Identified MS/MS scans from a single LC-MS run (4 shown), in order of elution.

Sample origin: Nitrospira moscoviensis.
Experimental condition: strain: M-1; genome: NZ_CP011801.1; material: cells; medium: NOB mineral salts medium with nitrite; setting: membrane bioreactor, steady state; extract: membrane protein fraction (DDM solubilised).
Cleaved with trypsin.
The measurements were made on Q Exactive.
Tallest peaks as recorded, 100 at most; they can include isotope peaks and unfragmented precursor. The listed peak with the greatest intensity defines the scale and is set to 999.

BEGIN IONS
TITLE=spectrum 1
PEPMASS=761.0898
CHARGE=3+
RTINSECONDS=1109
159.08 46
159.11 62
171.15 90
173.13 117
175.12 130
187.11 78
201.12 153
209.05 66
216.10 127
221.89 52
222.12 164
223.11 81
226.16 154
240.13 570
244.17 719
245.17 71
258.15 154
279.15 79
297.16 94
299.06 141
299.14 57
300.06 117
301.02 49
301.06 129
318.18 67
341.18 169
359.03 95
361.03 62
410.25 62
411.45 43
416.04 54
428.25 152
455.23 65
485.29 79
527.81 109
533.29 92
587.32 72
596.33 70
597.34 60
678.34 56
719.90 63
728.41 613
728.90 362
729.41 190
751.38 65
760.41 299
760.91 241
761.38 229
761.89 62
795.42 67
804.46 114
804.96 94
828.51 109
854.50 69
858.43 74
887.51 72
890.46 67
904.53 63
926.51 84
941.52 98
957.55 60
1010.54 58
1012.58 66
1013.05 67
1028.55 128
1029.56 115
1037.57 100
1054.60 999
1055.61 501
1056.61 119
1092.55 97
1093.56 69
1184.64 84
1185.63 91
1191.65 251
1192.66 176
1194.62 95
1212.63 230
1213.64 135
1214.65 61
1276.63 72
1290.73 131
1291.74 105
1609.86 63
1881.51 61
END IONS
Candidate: EKTNTVGFIVHPEANRVQIK picked at isotope +1
Confidence: fairly high, 90%
Assignments: y4 2+ 244.17, y7 828.51, y8 957.55, y9 1054.60, y9 2+ 527.81, y10 1191.65, y10 2+ 596.33, y11 1290.73, y14 2+ 804.46, b2 258.15, y9-NH3 1037.57, y10-H2O 2+ 587.32, b2-H2O 240.13, b3-H2O 341.18, b4-H2O 455.23, internal TV-CO 173.13, internal TV 201.12, internal TN 216.10, internal GFI 318.18, y14 2+ isotope 804.96, y9 isotope 1055.61, y9 2nd isotope 1056.61, y10 isotope 1192.66, y11 isotope 1291.74

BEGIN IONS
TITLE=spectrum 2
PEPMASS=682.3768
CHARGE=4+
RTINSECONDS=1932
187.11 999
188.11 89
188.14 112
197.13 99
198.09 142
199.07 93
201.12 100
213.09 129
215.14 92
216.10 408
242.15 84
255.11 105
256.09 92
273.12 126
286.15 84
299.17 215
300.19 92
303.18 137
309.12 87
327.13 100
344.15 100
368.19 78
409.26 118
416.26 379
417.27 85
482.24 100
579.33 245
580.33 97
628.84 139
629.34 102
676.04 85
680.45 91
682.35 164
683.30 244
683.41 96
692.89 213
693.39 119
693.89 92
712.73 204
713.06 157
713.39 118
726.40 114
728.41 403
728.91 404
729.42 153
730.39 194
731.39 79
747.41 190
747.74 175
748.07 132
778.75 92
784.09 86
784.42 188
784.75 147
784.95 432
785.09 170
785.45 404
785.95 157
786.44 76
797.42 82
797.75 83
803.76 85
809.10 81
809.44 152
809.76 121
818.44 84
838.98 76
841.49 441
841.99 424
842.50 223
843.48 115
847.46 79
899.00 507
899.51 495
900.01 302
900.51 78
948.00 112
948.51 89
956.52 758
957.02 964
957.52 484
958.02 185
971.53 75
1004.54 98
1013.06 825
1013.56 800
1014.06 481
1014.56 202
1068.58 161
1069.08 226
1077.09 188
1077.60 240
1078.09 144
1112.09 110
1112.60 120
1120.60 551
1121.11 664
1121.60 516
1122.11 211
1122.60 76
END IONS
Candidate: SVLGQSQLDDLLAKREQINAELQR picked at isotope +2
Confidence: high, 98%
Assignments: y2 303.18, y3 416.26, y6 730.39, y7 843.48, y8 971.53, y10 2+ 628.84, y11 2+ 692.89, y12 2+ 728.41, y13 2+ 784.95, y14 2+ 841.49, y15 2+ 899.00, y16 2+ 956.52, y17 2+ 1013.06, y18 2+ 1077.09, y19 2+ 1120.60, y19 3+ 747.41, y21 3+ 809.10, b2 187.11, b3 300.19, y2-NH3 286.15, y16-NH3 2+ 948.00, y17-NH3 2+ 1004.54, y18-NH3 2+ 1068.58, y19-NH3 2+ 1112.09, b14-NH3 2+ 726.40, internal QS-H2O 198.09, internal QS 216.10, internal QL 242.15, internal GQS-H2O 255.11, internal GQS 273.12, internal LGQ 299.17, b2 isotope 188.11, y3 isotope 417.27, y10 2+ isotope 629.34, y11 2+ isotope 693.39, y11 2+ 2nd isotope 693.89, y12 2+ isotope 728.91, y12 2+ 2nd isotope 729.42, y6 isotope 731.39, y19 3+ isotope 747.74, y19 3+ 2nd isotope 748.07, y13 2+ isotope 785.45, y13 2+ 2nd isotope 785.95, y13 2+ 3rd isotope 786.44, y21 3+ isotope 809.44, y14 2+ isotope 841.99, y14 2+ 2nd isotope 842.50, y15 2+ isotope 899.51, y15 2+ 2nd isotope 900.01, y15 2+ 3rd isotope 900.51, y16-NH3 2+ isotope 948.51, y16 2+ isotope 957.02, y16 2+ 2nd isotope 957.52, y17 2+ isotope 1013.56, y17 2+ 2nd isotope 1014.06, y17 2+ 3rd isotope 1014.56, y18-NH3 2+ isotope 1069.08, y19-NH3 2+ isotope 1112.60, y19 2+ isotope 1121.11, y19 2+ 2nd isotope 1121.60, y19 2+ 3rd isotope 1122.11

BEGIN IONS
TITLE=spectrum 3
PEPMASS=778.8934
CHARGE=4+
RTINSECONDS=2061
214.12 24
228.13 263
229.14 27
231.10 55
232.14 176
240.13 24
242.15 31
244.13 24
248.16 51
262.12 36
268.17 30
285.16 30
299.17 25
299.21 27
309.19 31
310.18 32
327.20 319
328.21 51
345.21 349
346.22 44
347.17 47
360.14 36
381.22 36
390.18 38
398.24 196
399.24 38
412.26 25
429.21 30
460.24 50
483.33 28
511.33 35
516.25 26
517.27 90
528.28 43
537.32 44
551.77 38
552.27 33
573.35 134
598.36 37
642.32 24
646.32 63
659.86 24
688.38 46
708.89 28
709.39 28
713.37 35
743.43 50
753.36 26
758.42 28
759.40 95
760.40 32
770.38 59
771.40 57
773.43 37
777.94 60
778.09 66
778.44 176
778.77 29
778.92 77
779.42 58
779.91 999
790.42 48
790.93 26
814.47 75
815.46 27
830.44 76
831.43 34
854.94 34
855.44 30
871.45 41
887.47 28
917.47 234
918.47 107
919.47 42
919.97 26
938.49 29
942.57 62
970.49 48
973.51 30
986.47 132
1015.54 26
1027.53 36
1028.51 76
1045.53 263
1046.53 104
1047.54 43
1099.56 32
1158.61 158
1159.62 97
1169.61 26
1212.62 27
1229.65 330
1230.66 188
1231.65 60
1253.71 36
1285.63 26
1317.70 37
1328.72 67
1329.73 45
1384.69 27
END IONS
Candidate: ADKNVNAGFNAATEEYVDM[Oxidation]IKAGIIDPTK picked at isotope +1
Confidence: high, 99%
Assignments: y2 248.16, y3 345.21, y4 460.24, y7 743.43, y8 814.47, y9 942.57, y12 1317.70, y13 2+ 708.89, y14 2+ 790.42, y15 2+ 854.94, b4 429.21, b5 528.28, b6 642.32, b7 713.37, b8 770.38, b10 2+ 516.25, b11 2+ 551.77, y3-H2O 327.20, y12-CH4SO 1253.71, b8-NH3 753.36, internal AGI 242.15, internal AAT 244.13, internal VNA 285.16, internal TEE 360.14, internal NAGF 390.18, y3-H2O isotope 328.21, y3 isotope 346.22, b11 2+ isotope 552.27, y13 2+ isotope 709.39, y14 2+ isotope 790.93, y15 2+ isotope 855.44

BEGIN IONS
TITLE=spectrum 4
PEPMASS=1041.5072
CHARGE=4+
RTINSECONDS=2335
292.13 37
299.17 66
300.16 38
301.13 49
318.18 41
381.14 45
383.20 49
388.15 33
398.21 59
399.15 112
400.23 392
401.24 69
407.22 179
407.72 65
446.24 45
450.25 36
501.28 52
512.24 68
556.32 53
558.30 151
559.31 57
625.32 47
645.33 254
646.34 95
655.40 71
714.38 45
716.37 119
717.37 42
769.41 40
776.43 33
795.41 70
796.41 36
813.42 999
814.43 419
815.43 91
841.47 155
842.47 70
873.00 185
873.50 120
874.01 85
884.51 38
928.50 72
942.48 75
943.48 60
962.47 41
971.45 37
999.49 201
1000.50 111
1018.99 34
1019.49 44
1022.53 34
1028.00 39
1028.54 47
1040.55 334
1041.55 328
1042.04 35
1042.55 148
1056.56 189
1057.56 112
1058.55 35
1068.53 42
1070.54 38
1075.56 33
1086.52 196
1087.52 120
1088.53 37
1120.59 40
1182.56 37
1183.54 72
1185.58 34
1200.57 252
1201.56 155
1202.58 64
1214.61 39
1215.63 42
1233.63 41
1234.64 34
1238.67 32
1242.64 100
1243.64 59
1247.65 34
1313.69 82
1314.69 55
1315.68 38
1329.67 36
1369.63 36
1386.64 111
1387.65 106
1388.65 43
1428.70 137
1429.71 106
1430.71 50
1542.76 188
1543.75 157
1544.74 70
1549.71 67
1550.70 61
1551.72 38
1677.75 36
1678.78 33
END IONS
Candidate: TLQGRVWSQWADNPDGELLFGIQYWNSGEPASGTPAGR picked at isotope +2
Confidence: fairly high, 95%
Assignments: y4 400.23, y5 501.28, y6 558.30, y7 645.33, y8 716.37, y9 813.42, y9 2+ 407.22, y10 942.48, y11 999.49, y12 1086.52, y13 1200.57, y14 1386.64, y15 1549.71, y16 1677.75, b5 556.32, b6 655.40, b7 841.47, b8 928.50, b9 1056.56, b10 1242.64, b11 1313.69, b12 1428.70, b13 1542.76, y4-NH3 383.20, y9-H2O 795.41, y9-H2O 2+ 398.21, y13-H2O 1182.56, y13-NH3 1183.54, y14-NH3 1369.63, b18-NH3 2+ 1018.99, b22-H2O 2+ 1233.63, internal QY 292.13, internal LQG 299.17, internal GEL 300.16, internal WN 301.13, internal LFG 318.18, internal NSGE 388.15, internal PDGE 399.15, internal FGIQ 446.24, internal PDGEL 512.24, internal PDGELL 625.32, y4 isotope 401.24, y9 2+ isotope 407.72, y6 isotope 559.31, y7 isotope 646.34, y8 isotope 717.37, y9-H2O isotope 796.41, y9 isotope 814.43, y9 2nd isotope 815.43, b7 isotope 842.47, y10 isotope 943.48, y11 isotope 1000.50, b18-NH3 2+ isotope 1019.49, b9 isotope 1057.56, y12 isotope 1087.52, y12 2nd isotope 1088.53, y13 isotope 1201.56, b10 isotope 1243.64, b11 isotope 1314.69, y14 isotope 1387.65, y14 2nd isotope 1388.65, b12 isotope 1429.71, b12 2nd isotope 1430.71, b13 isotope 1543.75